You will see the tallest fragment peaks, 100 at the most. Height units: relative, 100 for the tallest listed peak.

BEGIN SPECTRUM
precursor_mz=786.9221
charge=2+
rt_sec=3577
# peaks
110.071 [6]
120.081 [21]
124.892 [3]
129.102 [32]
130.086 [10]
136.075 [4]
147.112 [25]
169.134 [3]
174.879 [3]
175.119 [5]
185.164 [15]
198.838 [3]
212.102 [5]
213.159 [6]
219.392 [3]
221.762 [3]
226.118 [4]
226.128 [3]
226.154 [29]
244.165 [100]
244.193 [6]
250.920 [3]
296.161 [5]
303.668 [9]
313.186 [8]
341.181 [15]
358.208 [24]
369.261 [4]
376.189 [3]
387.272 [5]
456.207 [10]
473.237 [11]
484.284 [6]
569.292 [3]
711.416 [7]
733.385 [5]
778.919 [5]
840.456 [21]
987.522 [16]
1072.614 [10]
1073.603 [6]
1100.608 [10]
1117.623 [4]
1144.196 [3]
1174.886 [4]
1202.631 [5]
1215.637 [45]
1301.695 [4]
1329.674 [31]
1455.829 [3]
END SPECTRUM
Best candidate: IVRDVQEFIDNPK
Estimated probability: 99%
Alternatives: none
Theoretical neutral mass: 1571.8308 Da
Intensity explained: 81%
Bonds covered: 10 of 12
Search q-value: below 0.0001
From protein: Mitochondrial chaperone BCS1 (BCS1L, Q9Y276)
Protein positions: 201-213
Measured neutral mass: 1571.830 Da
Order not shown by the fragments: I1-V2, V5-Q6
Peak identities: [(147.112, "y1"), (244.165, "y2"), (358.208, "y3"), (473.237, "y4"), (733.385, "y6"), (213.159, "b2"), (369.261, "b3"), (484.284, "b4"), (711.416, "b6"), (840.456, "b7"), (987.522, "b8"), (1100.608, "b9"), (1215.637, "b10"), (1329.674, "b11"), (129.102, "y1-H2O"), (130.086, "y1-NH3"), (226.154, "y2-H2O"), (341.181, "y3-NH3"), (456.207, "y4-NH3"), (569.292, "y5-NH3"), (185.164, "a2"), (1072.614, "a9"), (212.102, "int(NP)"), (376.189, "int(FID)"), (120.081, "imm(F)")]

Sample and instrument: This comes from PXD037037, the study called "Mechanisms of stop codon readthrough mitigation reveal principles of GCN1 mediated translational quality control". Organisms in this study: Caenorhabditis elegans and Homo sapiens. Digestion enzyme: trypsin. The spectra come from Q Exactive HF, and fragmentation was by HCD.